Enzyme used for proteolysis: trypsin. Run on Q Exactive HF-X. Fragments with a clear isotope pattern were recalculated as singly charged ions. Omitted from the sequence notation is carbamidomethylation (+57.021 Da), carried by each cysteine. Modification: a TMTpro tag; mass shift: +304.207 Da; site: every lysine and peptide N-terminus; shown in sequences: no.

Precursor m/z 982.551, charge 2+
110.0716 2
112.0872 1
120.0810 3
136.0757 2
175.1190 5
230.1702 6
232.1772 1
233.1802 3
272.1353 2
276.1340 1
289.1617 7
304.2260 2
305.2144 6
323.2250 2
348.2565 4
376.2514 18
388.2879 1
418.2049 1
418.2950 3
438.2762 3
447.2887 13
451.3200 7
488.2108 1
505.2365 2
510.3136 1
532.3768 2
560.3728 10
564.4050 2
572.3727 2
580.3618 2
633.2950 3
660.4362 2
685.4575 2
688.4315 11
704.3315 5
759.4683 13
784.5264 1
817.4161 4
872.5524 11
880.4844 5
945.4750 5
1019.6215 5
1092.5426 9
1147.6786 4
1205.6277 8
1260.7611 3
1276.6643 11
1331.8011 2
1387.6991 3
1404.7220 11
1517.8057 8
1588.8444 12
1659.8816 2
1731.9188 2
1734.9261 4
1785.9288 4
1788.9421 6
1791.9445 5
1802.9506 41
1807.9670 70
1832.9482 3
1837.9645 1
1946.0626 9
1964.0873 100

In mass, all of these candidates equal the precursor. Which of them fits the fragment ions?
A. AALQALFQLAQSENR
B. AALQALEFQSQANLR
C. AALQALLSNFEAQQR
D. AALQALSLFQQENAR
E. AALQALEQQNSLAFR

Option A. Totals of matched b and y ions: 24 for A, 13 for B, 13 for C, 13 for D and 13 for E.

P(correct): 0.99
Interpreted peaks:
imm. R-NH3 112.0872
imm. F 120.0810
y1+ 175.1190
y2-NH3+ 272.1353
y2+ 289.1617
cleaved tag 305.2144
a1+ 348.2565
b1+ 376.2514
y3+ 418.2049
b2+ 447.2887
y4-NH3+ 488.2108
y4+ 505.2365
a3+ 532.3768
b3+ 560.3728
y5+ 633.2950
a4+ 660.4362
b4+ 688.4315
y6+ 704.3315
b5+ 759.4683
y7+ 817.4161
b6+ 872.5524
y8+ 945.4750
b7+ 1019.6215
y9+ 1092.5426
b8+ 1147.6786
y10+ 1205.6277
b9+ 1260.7611
y11+ 1276.6643
b10+ 1331.8011
y12-NH3+ 1387.6991
y12+ 1404.7220
y13+ 1517.8057
y14+ 1588.8444
parent+ 1964.0873